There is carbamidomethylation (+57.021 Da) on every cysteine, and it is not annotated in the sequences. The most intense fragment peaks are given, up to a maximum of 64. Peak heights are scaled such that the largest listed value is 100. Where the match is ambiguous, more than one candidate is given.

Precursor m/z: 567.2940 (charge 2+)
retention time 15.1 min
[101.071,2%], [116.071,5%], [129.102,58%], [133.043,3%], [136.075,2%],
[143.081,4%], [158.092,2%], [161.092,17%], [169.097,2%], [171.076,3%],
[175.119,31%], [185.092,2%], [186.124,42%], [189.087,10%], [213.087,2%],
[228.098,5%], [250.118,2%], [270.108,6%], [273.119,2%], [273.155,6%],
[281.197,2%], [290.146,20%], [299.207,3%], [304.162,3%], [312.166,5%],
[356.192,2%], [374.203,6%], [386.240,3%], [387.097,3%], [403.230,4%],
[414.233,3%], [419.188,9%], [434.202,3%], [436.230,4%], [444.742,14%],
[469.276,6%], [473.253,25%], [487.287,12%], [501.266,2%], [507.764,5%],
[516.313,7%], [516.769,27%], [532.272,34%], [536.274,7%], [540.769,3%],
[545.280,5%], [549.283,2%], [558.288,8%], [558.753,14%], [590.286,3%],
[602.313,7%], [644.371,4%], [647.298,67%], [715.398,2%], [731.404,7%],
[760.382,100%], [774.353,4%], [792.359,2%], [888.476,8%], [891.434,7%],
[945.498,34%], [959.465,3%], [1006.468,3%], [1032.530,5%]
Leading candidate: TSGKLDIEDR (near certain)
Modified residues: none; Monoisotopic mass: 1132.5724 Da; Intensity explained: 75%; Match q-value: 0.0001; Protein match: Titin (TTN, Q8WZ42); Organism: Homo sapiens; Measured neutral mass: 1132.573 Da; Order not shown by the fragments: none
Peak annotations:
[101.071,2%] "unassigned", [116.071,5%] "unassigned", [129.102,58%] "unassigned", [133.043,3%] "unassigned", [136.075,2%] "unassigned",
[143.081,4%] "unassigned", [158.092,2%] "y1-NH3+", [161.092,17%] "a2+", [169.097,2%] "unassigned", [171.076,3%] "b2-H2O+",
[175.119,31%] "y1+", [185.092,2%] "unassigned", [186.124,42%] "internal GK", [189.087,10%] "b2+", [213.087,2%] "unassigned",
[228.098,5%] "b3-H2O+", [250.118,2%] "unassigned", [270.108,6%] "unassigned", [273.119,2%] "y2-NH3+", [273.155,6%] "internal SGK",
[281.197,2%] "unassigned", [290.146,20%] "y2+", [299.207,3%] "internal GKL", [304.162,3%] "unassigned", [312.166,5%] "unassigned",
[356.192,2%] "b4-H2O+", [374.203,6%] "b4+", [386.240,3%] "internal SGKL", [387.097,3%] "unassigned", [403.230,4%] "unassigned",
[414.233,3%] "internal GKLD", [419.188,9%] "y3+", [434.202,3%] "unassigned", [436.230,4%] "y7-NH3++", [444.742,14%] "y7++",
[469.276,6%] "b5-H2O+", [473.253,25%] "y8++", [487.287,12%] "b5+", [501.266,2%] "unassigned", [507.764,5%] "y9-H2O++",
[516.313,7%] "unassigned", [516.769,27%] "y9++", [532.272,34%] "y4+", [536.274,7%] "unassigned", [540.769,3%] "unassigned",
[545.280,5%] "unassigned", [549.283,2%] "unassigned", [558.288,8%] "prec-H2O++", [558.753,14%] "unassigned", [590.286,3%] "unassigned",
[602.313,7%] "b6+", [644.371,4%] "unassigned", [647.298,67%] "y5+", [715.398,2%] "b7+", [731.404,7%] "unassigned",
[760.382,100%] "y6+", [774.353,4%] "unassigned", [792.359,2%] "unassigned", [888.476,8%] "y7+", [891.434,7%] "unassigned",
[945.498,34%] "y8+", [959.465,3%] "b9+", [1006.468,3%] "unassigned", [1032.530,5%] "y9+"

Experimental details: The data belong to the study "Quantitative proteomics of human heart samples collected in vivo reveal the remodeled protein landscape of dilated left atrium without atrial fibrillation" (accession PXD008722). The sample originates from Homo sapiens. Recorded for this sample: material: right atrium biopsy; clinical group: mitral valve regurgitation; fraction: 7. The proteins underwent trypsin digestion. Acquired on Q Exactive with HCD.